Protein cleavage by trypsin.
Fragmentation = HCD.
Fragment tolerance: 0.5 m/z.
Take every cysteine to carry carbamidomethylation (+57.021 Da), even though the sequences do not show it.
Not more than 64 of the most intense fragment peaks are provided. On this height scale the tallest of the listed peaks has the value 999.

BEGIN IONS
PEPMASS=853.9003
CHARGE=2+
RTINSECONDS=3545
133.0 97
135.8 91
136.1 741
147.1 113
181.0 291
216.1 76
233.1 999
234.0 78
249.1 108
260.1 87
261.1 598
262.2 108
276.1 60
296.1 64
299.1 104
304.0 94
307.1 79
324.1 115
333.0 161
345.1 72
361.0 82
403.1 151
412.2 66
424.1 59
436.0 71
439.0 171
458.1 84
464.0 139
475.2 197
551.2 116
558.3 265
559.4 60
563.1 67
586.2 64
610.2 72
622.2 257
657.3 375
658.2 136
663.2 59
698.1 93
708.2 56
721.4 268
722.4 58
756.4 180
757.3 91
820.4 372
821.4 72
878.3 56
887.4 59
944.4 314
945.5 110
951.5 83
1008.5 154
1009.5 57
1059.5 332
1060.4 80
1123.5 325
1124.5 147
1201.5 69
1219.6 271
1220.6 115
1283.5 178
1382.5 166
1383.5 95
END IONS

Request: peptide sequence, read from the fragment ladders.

The precursor ion (m/z 853.9003, charge 2+) has a neutral mass of 1705.786 Da.

y series, C-terminal end first, starting from the mass of water plus a proton (19.018):
y1 147.1: +128.1 = K/Q
y2 260.1: +113.0 = L/I
y4 475.2: +215.1 = a gap, perhaps K/Q + S, or N + T
y5 622.2: +147.0 = perhaps F, or M(+15.99)
y6 721.4: +99.2 = V
y7 820.4: +99.0 = V
y8 951.5: +131.1 = M
y9 1008.5: +57.0 = G
y10 1123.5: +115.0 = D
y11 1283.5: +160.0 = C(+57.02)
MH+ minus the last y ion: 423.3 = a gap of unknown composition

b series (read from the N-terminus; start 1.007, a proton):
b2 261.1: +260.1 = a gap, perhaps E + M, or F + L/I, or L/I + M(+15.99), or P + Y
b3 424.1: +163.0 = Y
b(n) 756.4: +332.3 = a gap of unknown composition
b(n) 887.4: +131.0 = M

Result: (260.1 Da)YCDGMVV(147.0 Da)(215.1 Da)L(K/Q), incomplete where a mass is shown. Each L may be isoleucine.

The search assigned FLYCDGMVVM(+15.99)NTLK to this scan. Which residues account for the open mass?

260.1 Da is FL, whose residues add up to 260.152.
147.0 Da is M(+15.99), whose residues add up to 147.035.
215.1 Da is NT, whose residues add up to 215.091.
Total: 1705.788 Da calculated, 1705.786 Da from the precursor.

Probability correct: 0.99
Assignments: [(233.1, "a2"), (136.1, "Imm-Y"), (261.1, "b2"), (820.4, "y7"), (1123.5, "y10"), (721.4, "y6"), (622.2, "y5"), (475.2, "y4"), (756.4, "b6"), (1283.5, "y11"), (1008.5, "y9"), (1124.5, "y10 13C"), (147.1, "y1"), (757.3, "b6 13C"), (260.1, "y2"), (458.1, "y4-NH3"), (951.5, "y8"), (821.4, "y7 13C"), (887.4, "b7"), (424.1, "b3"), (722.4, "y6 13C"), (1009.5, "y9 13C")]